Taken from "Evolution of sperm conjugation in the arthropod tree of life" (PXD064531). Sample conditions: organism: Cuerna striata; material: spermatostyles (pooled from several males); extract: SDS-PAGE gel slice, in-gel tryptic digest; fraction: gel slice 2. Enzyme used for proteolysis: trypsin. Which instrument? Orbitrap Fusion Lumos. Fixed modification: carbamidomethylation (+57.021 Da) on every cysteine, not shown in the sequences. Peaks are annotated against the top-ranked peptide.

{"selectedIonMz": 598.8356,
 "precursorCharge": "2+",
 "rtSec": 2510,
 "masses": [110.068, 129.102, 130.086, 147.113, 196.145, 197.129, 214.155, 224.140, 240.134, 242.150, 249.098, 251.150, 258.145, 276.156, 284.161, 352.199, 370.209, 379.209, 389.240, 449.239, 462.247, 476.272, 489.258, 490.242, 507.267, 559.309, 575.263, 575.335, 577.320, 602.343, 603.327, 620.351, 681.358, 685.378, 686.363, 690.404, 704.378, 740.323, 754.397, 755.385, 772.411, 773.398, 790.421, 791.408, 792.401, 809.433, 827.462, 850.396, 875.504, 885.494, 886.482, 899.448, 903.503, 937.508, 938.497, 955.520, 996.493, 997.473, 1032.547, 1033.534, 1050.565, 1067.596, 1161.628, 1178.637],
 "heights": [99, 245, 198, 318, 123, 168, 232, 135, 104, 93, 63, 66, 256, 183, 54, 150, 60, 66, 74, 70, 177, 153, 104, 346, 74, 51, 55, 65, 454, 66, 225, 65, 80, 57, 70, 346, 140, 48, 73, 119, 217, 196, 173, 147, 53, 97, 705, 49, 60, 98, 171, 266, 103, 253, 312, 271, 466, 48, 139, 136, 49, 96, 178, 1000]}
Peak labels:
- y1, 147.113
- y2, 276.156
- y3, 389.240
- y4, 476.272
- y5, 577.320
- y6, 690.404
- y7, 827.462
- y8, 955.520
- b2, 242.150
- b3, 370.209
- b4, 507.267
- b5, 620.351
- b9, 1050.565
- y1-H2O, 129.102
- y1-NH3, 130.086
- y2-H2O, 258.145
- y5-H2O, 559.309
- y8-H2O, 937.508
- y8-NH3, 938.497
- b2-H2O, 224.140
- b3-H2O, 352.199
- b4-H2O, 489.258
- b4-NH3, 490.242
- b5-H2O, 602.343
- b5-NH3, 603.327
- b6-NH3, 704.378
- b7-H2O, 790.421
- b7-NH3, 791.408
- b8-H2O, 903.503
- b9-H2O, 1032.547
- b9-NH3, 1033.534
- a2, 214.155
- int HI, 251.150
- int LQH, 379.209
Plausible peptides:
  QLQHITSLEK	confident
PTMs: none; Formula: C52H89N15O17; Intensity explained: 59%; Cleavages seen: 8 of 9; From protein: Cilia- and flagella-associated protein 58 central coiled coil domain-containing protein (g.34947, A0A1B6ES40); Location: 453-462; Stretches of unproven order: Q1-L2